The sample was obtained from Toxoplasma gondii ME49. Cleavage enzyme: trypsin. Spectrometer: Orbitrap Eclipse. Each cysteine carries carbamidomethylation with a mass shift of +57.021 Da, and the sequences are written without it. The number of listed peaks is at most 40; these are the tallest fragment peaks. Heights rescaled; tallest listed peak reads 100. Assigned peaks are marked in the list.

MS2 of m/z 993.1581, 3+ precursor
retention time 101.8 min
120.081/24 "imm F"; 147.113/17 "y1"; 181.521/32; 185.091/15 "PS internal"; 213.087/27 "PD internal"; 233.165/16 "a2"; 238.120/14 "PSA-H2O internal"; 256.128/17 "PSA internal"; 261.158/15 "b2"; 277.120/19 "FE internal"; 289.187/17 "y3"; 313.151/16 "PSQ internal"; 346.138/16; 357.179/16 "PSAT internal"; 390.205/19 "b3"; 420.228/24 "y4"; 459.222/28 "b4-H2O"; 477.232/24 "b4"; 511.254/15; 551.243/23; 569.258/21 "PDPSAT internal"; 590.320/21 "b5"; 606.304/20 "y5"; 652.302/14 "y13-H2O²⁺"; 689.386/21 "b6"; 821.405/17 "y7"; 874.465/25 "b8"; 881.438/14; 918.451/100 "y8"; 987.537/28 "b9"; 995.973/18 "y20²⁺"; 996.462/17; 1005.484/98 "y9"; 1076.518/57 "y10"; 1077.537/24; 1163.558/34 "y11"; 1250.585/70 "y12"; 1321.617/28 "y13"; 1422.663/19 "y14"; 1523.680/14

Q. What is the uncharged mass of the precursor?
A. Neutral mass = 3 × (m/z − 1.00728) = 2976.452 Da.

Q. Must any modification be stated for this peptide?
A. None to report.

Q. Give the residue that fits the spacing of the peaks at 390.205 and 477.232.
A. Gap of 87.027 observed, consistent with residue mass 87.032 for serine (S).

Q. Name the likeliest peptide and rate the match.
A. IFESLVQGLPDPSATTASSASPSQWMAAK
Confidence: near certain, 99%

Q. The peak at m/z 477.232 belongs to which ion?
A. The annotation at m/z 477.232 is b4, which stands for the first 4 residues (IFES), charge 1+.

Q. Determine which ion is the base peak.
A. That peak, m/z 918.451, is y8: the last 8 residues (PSQWMAAK), charge 1+.

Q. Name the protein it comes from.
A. Transcription factor/nuclear export subunit 2 (TGME49_270930, S8F4P7), residues 2162 to 2190.

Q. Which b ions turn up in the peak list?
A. b2, b3, b4, b5, b6, b8 and b9.